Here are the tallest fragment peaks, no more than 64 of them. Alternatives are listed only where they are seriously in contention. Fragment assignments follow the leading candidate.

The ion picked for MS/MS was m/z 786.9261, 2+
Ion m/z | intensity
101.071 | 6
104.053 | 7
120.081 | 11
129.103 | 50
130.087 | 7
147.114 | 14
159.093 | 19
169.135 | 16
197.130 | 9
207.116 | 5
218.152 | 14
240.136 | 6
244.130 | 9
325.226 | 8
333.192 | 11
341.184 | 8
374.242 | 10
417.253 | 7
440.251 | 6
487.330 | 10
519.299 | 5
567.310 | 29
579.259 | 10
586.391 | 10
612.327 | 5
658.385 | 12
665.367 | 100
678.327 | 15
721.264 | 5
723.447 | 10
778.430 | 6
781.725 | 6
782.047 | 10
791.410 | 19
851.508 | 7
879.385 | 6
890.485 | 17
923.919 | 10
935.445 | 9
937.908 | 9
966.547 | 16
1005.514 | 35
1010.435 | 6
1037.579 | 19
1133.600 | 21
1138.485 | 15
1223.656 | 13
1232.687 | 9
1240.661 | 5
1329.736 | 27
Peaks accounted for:
333.192 → y3 +ASR
579.259 → y5 +MD
678.327 → y6 +V
791.410 → y7 +L
890.485 → y8 +V
1005.514 → y9 +D
1133.600 → y10 +K
567.310 → y10++
1232.687 → y11 +V
1329.736 → y12 +P
665.367 → y12++
244.130 → b3 +SGV
341.184 → b4 +P
440.251 → b5 +V
1240.661 → b12
1223.656 → b12-NH3
612.327 → b12-NH3++
778.430 → precursor-NH3++
169.135 → internal-VP-CO
197.130 → internal-VP
325.226 → internal-PVK
104.053 → immonium M
Top candidate: SGVPVKDVLVMDASR (0.99)
Calculated mass: 1571.8341 Da
Precursor error: +2.2 ppm
Share of listed intensity explained: 55%
Cleavages seen: 9 of 14
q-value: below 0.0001
From protein: Ste24 endopeptidase (DEACI_2096, A0A8S0W831)
Neutral mass: 1571.838 Da
Order taken from the database: S1-V3, M11-D12, A13-R15
Probably co-isolated: FSEKNESGMQWADQHVIGVAK (3+, m/z 787.72): y1 147.114, y2 218.152, y4 374.242, y5 487.330, y6 586.391, y8 851.508, b8 879.385, y9 966.547, b9 1010.435, y10 1037.579, b10 1138.485

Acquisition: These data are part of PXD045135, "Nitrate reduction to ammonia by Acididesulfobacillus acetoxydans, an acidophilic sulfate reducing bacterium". In terms of species, the sample is from Acididesulfobacillus acetoxydans. Sample details: strain: DSM 29876; material: cells; medium: anoxic basal medium with glycerol and yeast extract; time: mid-exponential phase; treatment: sulfate as electron acceptor (20 mM sulfate). The protease used was trypsin. Peptides were fragmented with HCD and the spectra were recorded on Orbitrap Exploris 480.